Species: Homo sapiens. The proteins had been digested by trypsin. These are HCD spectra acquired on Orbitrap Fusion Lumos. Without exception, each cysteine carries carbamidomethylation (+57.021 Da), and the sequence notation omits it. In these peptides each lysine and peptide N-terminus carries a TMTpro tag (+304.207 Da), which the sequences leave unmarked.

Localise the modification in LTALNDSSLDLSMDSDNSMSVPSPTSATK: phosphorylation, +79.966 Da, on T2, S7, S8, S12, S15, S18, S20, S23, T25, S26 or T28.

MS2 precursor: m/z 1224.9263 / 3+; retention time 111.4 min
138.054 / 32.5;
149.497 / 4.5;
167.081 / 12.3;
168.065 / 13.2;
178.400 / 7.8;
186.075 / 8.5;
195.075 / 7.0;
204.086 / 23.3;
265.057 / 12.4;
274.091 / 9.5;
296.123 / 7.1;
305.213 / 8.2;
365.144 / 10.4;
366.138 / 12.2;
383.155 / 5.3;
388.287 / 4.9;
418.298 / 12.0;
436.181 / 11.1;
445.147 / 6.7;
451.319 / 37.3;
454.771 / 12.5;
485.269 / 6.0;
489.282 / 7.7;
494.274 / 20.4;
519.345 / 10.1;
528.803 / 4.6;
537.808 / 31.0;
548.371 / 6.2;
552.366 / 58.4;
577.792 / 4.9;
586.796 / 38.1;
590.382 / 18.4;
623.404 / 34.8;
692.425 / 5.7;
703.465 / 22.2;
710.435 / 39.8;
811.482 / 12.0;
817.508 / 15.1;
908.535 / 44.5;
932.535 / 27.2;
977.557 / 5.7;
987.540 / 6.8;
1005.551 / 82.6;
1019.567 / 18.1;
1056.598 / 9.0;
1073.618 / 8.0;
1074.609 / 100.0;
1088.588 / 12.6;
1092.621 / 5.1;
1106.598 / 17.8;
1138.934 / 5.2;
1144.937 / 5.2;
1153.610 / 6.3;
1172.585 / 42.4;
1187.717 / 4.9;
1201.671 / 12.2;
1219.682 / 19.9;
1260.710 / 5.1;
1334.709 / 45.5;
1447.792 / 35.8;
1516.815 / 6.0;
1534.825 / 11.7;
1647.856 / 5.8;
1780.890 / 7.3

The position is S23, as in LTALNDSSLDLSMDSDNSMSVPS(ph)PTSATK. Take y6(2+) at 454.771, y5 at 811.482 and y6 at 908.535: this evidence fits S23 and not T25. Checked against y8(2+) at 586.796 and y8 at 1172.585: S23 fits, no fit for S20. Looking at y6(2+) at 454.771, y4 at 710.435 and y6 at 908.535, the match is with S23, not with S26.

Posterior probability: 0.99
Peaks accounted for: y1 451.319, y2 552.366, y3 623.404, y4 710.435, y5 811.482, y6 908.535, y6(2+) 454.771, y8 1172.585, y8(2+) 586.796, b1 418.298, b2 519.345, b3 590.382, b4 703.465, b5 817.508, b6 932.535, b7 1019.567, b8 1106.598, b9 1219.682, b10 1334.709, b11 1447.792, b12 1534.825, b14 1780.890, y4-18 692.425, y7-98 977.557, y7-98(2+) 489.282, y8-98 1074.609, y8-98(2+) 537.808, y8-18(2+) 577.792, y10-98 1260.710, b8-18 1088.588, b9-18 1201.671, b12-18 1516.815, b13-18 1647.856, int(PS(ph)) 265.057, intact tag 305.213